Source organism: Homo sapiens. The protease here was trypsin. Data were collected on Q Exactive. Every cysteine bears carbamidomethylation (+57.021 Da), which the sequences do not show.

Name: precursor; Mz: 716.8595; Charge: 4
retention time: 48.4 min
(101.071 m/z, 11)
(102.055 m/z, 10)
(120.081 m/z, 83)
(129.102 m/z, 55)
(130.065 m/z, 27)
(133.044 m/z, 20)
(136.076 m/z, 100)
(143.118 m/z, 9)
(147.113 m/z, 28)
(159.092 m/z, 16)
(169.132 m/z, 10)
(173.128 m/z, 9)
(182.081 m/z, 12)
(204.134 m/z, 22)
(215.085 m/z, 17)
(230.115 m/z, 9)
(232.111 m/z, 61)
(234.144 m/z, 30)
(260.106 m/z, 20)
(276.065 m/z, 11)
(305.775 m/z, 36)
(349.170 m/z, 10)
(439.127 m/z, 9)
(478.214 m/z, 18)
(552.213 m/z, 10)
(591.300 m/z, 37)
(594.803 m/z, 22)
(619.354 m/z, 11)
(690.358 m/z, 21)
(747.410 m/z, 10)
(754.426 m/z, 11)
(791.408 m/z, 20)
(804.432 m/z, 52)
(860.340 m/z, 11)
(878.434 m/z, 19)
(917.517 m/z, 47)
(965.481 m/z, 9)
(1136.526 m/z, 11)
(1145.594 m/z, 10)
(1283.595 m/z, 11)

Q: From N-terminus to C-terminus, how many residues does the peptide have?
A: 25 residues long.

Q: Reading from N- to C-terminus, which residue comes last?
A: That is lysine (K).

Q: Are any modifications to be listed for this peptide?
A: Negative.

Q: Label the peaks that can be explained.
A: [(147.11, "y1+"), (234.14, "y2+"), (349.17, "y3+"), (478.21, "y4+"), (591.30, "y5+"), (690.36, "y6+"), (791.41, "y7+"), (878.43, "y8+"), (965.48, "y9+"), (1136.53, "y11+"), (1283.60, "y12+"), (619.35, "b5+"), (747.41, "b6+"), (804.43, "b7+"), (917.52, "b8+"), (129.10, "y1-H2O+"), (276.07, "int. DC"), (439.13, "int. DCY"), (552.21, "int. IDCY"), (101.07, "Imm-Q"), (102.06, "Imm-E"), (120.08, "Imm-F"), (133.04, "Imm-C(cam)"), (136.08, "Imm-Y")]

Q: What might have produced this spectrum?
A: {"SRVYLQGLIDCYLFGNSSTVLEDSK": "99%"}

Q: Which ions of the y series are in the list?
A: y1, y2, y3, y4, y5, y6, y7, y8, y9, y11 and y12.

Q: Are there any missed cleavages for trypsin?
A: The number of missed sites is 1: after R2.